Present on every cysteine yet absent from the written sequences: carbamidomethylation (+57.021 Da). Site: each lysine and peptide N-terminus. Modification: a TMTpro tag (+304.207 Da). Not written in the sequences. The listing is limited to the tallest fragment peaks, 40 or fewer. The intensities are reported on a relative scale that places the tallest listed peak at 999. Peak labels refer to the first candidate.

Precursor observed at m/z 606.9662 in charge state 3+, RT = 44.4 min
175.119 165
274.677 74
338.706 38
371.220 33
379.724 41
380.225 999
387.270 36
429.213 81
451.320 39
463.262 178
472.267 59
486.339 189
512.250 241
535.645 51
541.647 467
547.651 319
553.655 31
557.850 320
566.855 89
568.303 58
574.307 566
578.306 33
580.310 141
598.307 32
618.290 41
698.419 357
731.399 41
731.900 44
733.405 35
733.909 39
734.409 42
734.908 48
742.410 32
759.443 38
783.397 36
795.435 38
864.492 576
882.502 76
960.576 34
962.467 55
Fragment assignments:
mz,ion
380.225,b4-98(2+)
864.492,y8-98
574.307,precursor-98(3+)
698.419,y6
512.250,b6-98(2+)
486.339,y4
175.119,y1
429.213,b4(2+)
274.677,b2(2+)
962.467,y8
618.290,b8-98(2+)
759.443,b4-98
338.706,b3(2+)
387.270,y3
Candidate: SRQT[Phospho]PS[Phospho]PDVVLR, 98%
Modifications: phosphorylation on T4 and phosphorylation on S6; Molecular formula: C65[13C]7H126N20[15N]2O28P2; Theoretical neutral mass: 1817.8763 Da; Precursor mass error: +0.3 ppm; Backbone bonds with an ion: 7 of 11; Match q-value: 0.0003; From protein: LIM and calponin homology domains-containing protein 1 (LIMCH1, Q9UPQ0); Protein positions: 212-223; Precursor neutral mass: 1817.877 Da

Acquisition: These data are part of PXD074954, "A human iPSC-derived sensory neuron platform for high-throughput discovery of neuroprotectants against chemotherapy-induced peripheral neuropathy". Organism: Homo sapiens. Sample details: run type: fraction series; extract: Fe-NTA phosphopeptide enrichment; fraction: 7. Peptides were produced with trypsin as the protease. The fragmentation method was HCD, and the measurements were made on Orbitrap Ascend.